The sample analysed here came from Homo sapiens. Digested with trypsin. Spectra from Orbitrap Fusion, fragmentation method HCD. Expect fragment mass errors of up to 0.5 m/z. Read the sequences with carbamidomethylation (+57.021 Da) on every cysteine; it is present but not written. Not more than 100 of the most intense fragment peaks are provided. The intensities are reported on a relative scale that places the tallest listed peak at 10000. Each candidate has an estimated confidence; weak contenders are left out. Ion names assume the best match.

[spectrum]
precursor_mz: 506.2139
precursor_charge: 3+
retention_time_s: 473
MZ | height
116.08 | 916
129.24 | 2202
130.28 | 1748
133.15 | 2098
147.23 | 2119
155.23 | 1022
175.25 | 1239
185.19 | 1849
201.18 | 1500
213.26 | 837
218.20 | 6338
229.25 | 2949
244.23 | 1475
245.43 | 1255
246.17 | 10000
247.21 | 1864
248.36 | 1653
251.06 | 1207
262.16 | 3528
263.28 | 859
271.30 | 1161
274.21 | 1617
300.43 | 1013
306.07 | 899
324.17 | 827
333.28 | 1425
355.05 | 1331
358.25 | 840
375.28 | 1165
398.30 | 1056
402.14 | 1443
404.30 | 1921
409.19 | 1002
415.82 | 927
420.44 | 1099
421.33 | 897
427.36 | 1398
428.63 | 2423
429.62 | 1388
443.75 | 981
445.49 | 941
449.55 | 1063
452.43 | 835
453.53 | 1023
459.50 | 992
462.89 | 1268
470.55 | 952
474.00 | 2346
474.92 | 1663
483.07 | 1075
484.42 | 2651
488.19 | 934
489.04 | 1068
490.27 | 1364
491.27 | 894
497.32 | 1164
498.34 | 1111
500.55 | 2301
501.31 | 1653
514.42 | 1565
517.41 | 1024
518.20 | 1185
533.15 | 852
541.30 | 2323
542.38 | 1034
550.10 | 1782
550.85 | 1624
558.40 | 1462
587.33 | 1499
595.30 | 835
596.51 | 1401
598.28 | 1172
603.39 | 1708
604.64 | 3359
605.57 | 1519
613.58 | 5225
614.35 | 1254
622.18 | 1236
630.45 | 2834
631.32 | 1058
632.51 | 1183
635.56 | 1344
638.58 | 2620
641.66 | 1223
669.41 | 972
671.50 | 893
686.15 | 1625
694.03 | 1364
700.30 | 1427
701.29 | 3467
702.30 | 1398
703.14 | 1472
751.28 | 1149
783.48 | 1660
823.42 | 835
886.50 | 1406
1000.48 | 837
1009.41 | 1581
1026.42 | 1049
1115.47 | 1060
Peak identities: y1 = 147.23, y2-NH3 = 201.18, y2 = 218.20, a2 = 246.17, b2 = 274.21, y3 = 333.28, b3 = 402.14, y4 = 404.30, y8(2+) = 443.75, y5 = 541.30, y5+i = 542.38, y10(2+) = 558.40, y6 = 701.29, y6+i = 702.30, y8 = 886.50, y9 = 1000.48, y10 = 1115.47
Best candidate: CLQDNGQCHADAK (high, 99%)
Elemental formula: C58H93N21O23S2 | Explained intensity: 25% | Cleavages seen: 10 of 12 | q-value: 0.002 | From protein: Stabilin-2 (STAB2, Q8WWQ8) | Location: 2174-2186 | Residues whose order the peaks leave open: C1-L2, G6-Q7